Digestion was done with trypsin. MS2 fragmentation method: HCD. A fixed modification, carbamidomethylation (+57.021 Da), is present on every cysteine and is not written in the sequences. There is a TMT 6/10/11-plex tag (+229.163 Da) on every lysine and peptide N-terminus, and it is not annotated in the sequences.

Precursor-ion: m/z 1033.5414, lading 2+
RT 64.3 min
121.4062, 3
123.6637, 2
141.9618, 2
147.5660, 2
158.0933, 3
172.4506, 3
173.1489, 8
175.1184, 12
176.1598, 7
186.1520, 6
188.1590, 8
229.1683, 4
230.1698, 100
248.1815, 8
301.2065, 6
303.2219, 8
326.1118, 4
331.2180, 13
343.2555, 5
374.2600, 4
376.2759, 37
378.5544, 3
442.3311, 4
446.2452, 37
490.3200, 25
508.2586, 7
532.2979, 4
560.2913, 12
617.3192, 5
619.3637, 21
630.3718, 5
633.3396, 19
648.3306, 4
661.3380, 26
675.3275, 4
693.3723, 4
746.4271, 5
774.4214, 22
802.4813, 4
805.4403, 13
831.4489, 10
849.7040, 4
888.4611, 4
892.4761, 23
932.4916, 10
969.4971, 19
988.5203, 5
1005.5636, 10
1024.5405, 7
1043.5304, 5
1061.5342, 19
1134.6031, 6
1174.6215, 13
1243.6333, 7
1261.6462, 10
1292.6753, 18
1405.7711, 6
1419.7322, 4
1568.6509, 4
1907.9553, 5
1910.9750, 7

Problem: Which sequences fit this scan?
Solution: TDNTLGTEISWENK - secure, 99%

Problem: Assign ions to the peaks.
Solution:
* 230.1698 = cleaved tag
* 303.2219 = a1
* 331.2180 = b1
* 376.2759 = y1
* 446.2452 = b2
* 490.3200 = y2
* 532.2979 = a3
* 560.2913 = b3
* 619.3637 = y3
* 633.3396 = a4
* 661.3380 = b4
* 746.4271 = a5
* 774.4214 = b5
* 805.4403 = y4
* 831.4489 = b6
* 892.4761 = y5
* 932.4916 = b7
* 1005.5636 = y6
* 1024.5405 = precursor-18^2
* 1043.5304 = b8-18
* 1061.5342 = b8
* 1134.6031 = y7
* 1174.6215 = b9
* 1243.6333 = b10-18
* 1261.6462 = b10
* 1292.6753 = y9
* 1405.7711 = y10

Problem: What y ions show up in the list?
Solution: y1, y2, y3, y4, y5, y6, y7, y9 and y10.

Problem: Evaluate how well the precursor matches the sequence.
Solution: Against the calculated m/z of 1033.5439, the error is -2.5 ppm.

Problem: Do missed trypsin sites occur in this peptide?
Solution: There are none.

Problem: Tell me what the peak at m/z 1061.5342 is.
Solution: The peak at m/z 1061.5342 is b8: the first 8 residues (TDNTLGTE), charge 1+.